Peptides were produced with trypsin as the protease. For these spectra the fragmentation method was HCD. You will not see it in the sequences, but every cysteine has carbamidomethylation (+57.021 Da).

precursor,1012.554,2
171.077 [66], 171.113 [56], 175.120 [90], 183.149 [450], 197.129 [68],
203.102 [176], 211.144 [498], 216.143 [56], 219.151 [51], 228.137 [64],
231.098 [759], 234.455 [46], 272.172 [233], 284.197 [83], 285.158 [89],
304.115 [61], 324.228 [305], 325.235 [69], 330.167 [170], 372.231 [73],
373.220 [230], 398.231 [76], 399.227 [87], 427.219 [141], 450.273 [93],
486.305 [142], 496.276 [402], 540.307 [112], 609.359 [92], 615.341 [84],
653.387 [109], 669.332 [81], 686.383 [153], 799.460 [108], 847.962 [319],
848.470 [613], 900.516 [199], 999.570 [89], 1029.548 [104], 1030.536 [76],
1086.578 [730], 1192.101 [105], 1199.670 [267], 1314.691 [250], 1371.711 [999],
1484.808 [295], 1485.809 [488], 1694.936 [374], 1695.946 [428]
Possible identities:
  TEVPLLGDIGETLAELTPR, probability 99%
PTMs: none; Formula: C89H150N22O31; Calculated monoisotopic mass: 2023.0837 Da; Matched intensity: 90%; Bond coverage: 17 of 18; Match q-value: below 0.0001
Ion assignments:
171.077 [66] unassigned, 171.113 [56] internal LG, 175.120 [90] y1, 183.149 [450] internal PL-CO, 197.129 [68] internal VP,
203.102 [176] a2, 211.144 [498] internal PL, 216.143 [56] unassigned, 219.151 [51] unassigned, 228.137 [64] unassigned,
231.098 [759] b2, 234.455 [46] unassigned, 272.172 [233] y2, 284.197 [83] internal LLG, 285.158 [89] unassigned,
304.115 [61] unassigned, 324.228 [305] internal PLL, 325.235 [69] unassigned, 330.167 [170] b3, 372.231 [73] unassigned,
373.220 [230] y3, 398.231 [76] unassigned, 399.227 [87] a4, 427.219 [141] b4, 450.273 [93] unassigned,
486.305 [142] y4, 496.276 [402] internal PLLGD, 540.307 [112] b5, 609.359 [92] internal PLLGDI, 615.341 [84] y5,
653.387 [109] b6, 669.332 [81] unassigned, 686.383 [153] y6, 799.460 [108] y7, 847.962 [319] y16^2+,
848.470 [613] y16^2+ isotope, 900.516 [199] y8, 999.570 [89] unassigned, 1029.548 [104] y9, 1030.536 [76] unassigned,
1086.578 [730] y10, 1192.101 [105] unassigned, 1199.670 [267] y11, 1314.691 [250] y12, 1371.711 [999] y13,
1484.808 [295] y14, 1485.809 [488] y14 isotope, 1694.936 [374] y16, 1695.946 [428] y16 isotope